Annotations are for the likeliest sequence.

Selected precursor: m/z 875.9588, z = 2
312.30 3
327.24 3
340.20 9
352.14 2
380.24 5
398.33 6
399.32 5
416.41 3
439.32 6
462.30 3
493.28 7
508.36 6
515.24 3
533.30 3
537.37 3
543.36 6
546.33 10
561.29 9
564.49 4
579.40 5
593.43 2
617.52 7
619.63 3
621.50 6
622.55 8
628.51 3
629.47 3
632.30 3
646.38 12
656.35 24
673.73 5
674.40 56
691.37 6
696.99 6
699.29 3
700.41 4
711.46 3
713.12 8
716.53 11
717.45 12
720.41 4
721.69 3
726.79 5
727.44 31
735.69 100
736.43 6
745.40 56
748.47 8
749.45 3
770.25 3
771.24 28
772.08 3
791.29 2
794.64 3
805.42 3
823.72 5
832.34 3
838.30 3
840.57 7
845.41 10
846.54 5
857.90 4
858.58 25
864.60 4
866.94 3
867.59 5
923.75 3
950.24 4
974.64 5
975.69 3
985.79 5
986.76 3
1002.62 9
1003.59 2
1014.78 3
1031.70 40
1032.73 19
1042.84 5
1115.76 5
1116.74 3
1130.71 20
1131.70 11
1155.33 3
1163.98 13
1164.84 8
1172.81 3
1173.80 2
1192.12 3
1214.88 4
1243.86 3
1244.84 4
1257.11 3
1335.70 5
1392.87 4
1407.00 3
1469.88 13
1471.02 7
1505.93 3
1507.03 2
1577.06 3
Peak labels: 416.41 y4, 579.40 y5 +Y, 716.53 y6 +H, 845.41 y7 +E, 974.64 y8 +E, 1031.70 y9 +G, 1130.71 y10 +V, 1243.86 y11 +I, 622.55 y11 2+, 1469.88 y13 +PE, 735.69 y13 2+, 771.24 y14 2+ +A, 508.36 b5, 621.50 b6 +I, 1172.81 b11, 1335.70 b12 +Y, 1505.93 b14 +AV, 1577.06 b15 +A, 398.33 y4-H2O, 593.43 a6, 846.54 y7 13C, 975.69 y8 13C, 1032.73 y9 13C, 1131.70 y10 13C, 1173.80 b11 13C, 1471.02 y13 13C, 1507.03 b14 13C
Top hit: [+26.0157]-ALAPEIVGEEHYAVAR
How sure: very likely
Also possible: nothing close
Theoretical neutral mass: 1749.9050 Da
Share of listed intensity explained: 39%
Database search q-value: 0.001
Protein's organism: Bacillus subtilis

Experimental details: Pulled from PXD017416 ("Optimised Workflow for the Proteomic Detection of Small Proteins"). The origin of the sample is Bacillus subtilis subsp. subtilis str. 168. Recorded for this sample: strain: 168 trp+; material: cells; extract: trypsin digest; method: LTQ Orbitrap Elite, CID. enzyme=trypsin. Fragmentation = CID. Fragments were measured at unit resolution, so match them within 0.5 m/z.